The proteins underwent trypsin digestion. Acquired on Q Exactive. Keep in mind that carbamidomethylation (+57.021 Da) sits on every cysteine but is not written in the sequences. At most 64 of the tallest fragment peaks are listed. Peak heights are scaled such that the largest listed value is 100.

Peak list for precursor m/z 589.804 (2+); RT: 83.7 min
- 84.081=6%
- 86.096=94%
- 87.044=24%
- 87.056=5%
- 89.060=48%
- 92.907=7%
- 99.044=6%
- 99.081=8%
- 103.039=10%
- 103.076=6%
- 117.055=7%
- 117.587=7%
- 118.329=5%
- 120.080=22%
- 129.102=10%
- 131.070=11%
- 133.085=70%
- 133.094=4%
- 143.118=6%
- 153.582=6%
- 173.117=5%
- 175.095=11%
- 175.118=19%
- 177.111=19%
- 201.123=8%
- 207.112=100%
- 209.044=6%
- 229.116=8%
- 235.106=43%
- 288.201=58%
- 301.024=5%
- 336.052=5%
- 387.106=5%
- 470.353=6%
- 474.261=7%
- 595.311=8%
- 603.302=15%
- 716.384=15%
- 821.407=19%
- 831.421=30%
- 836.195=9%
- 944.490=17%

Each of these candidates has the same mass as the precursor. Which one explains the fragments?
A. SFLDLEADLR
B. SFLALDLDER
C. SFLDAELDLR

Selected: A, SFLDLEADLR.

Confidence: 0.99
Peaks accounted for: 86.096 is imm. L/I; 120.080 is imm. F; 175.118 is y1; 201.123 is internal LD-CO; 207.112 is a2; 229.116 is internal LD; 235.106 is b2; 288.201 is y2; 474.261 is y4; 603.302 is y5; 716.384 is y6; 831.421 is y7; 944.490 is y8